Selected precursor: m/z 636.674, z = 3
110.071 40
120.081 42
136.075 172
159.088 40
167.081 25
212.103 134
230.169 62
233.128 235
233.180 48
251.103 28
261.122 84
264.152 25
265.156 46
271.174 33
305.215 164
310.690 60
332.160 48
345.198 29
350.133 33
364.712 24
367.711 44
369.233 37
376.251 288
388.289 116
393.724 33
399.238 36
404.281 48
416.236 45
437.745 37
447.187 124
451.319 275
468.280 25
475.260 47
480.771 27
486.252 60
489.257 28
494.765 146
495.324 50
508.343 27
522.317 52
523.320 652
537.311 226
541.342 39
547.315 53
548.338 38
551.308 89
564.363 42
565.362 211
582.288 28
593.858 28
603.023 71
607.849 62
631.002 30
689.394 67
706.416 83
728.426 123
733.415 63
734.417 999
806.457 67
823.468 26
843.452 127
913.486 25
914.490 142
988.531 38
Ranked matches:
#1 [TMTpro]-AFPNPYADYNK[TMTpro] - 0.99
Modified residues: a TMTpro tag on the N-terminus and a TMTpro tag on K11
Chemical formula: C77[13C]14H132N16[15N]4O24
Monoisotopic mass: 1907.0074 Da
Matched intensity: 65%
Bond coverage: 8 of 10
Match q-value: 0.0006
Source protein: Glutathione S-transferase LANCL1 (LANCL1, O43813)
Location: 5-15
Organism: Homo sapiens
Annotation:
- imm(F), 120.081
- imm(Y), 136.075
- int PN, 212.103
- int PY-CO, 233.128
- int PY, 261.122
- cleaved tag, 305.215
- int PYA, 332.160
- int YAD, 350.133
- y3^2, 364.712
- b1, 376.251
- int PYAD, 447.187
- y1, 451.319
- a2, 495.324
- b2, 523.320
- y2-NH3, 548.338
- y2, 565.362
- prec-NH3^3, 631.002
- a4, 706.416
- y3, 728.426
- b4, 734.417
- y4, 843.452
- y5, 914.490

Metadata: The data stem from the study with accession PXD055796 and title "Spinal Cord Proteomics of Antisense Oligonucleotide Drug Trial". The sample was obtained from Homo sapiens. Digest: trypsin. Fragmentation was carried out by HCD, with Orbitrap Astral as the instrument.